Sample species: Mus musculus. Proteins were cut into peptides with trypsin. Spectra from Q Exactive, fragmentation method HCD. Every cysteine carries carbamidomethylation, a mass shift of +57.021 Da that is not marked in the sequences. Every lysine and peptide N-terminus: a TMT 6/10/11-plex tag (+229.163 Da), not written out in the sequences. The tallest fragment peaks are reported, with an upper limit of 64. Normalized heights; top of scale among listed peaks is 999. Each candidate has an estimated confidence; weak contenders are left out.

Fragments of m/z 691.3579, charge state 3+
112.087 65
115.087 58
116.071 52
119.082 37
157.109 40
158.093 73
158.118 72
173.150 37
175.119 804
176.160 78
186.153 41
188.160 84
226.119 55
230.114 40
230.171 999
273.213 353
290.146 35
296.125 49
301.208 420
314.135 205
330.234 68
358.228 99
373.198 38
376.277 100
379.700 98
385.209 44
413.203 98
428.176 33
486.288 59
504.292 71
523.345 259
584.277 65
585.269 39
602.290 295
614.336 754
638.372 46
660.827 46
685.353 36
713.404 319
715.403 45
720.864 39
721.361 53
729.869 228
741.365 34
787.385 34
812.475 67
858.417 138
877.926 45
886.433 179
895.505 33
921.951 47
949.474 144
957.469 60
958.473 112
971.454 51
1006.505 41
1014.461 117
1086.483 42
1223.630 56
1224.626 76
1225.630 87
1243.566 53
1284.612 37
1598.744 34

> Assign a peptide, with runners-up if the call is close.
APTDVVTQGSERPQSDR (99%)

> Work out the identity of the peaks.
112.09,R-NH3 immonium
157.11,y1-H2O
158.09,y1-NH3
175.12,y1
226.12,int PQ
230.11,int TQ
230.17,whole tag
273.21,a1
290.15,y2
296.13,int PTD-H2O
301.21,b1
314.14,int PTD
379.70,y6 2+
413.20,int PTDV
428.18,int PQSD
584.28,y5-H2O
585.27,y5-NH3
602.29,y5
614.34,b4
685.35,precursor-H2O 3+
713.40,b5
720.86,y13-H2O 2+
721.36,y13-NH3 2+
729.87,y13 2+
741.37,y6-NH3
787.39,y14 2+
812.48,b6
877.93,y16-NH3 2+
886.43,y16 2+
895.51,b7-H2O
949.47,b16 2+
1014.46,y9-NH3
1243.57,y11-NH3

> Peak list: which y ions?
y1, y2, y5, y6, y13, y14 and y16.

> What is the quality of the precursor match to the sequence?
The expected m/z is 691.3572, making the error +1.0 ppm.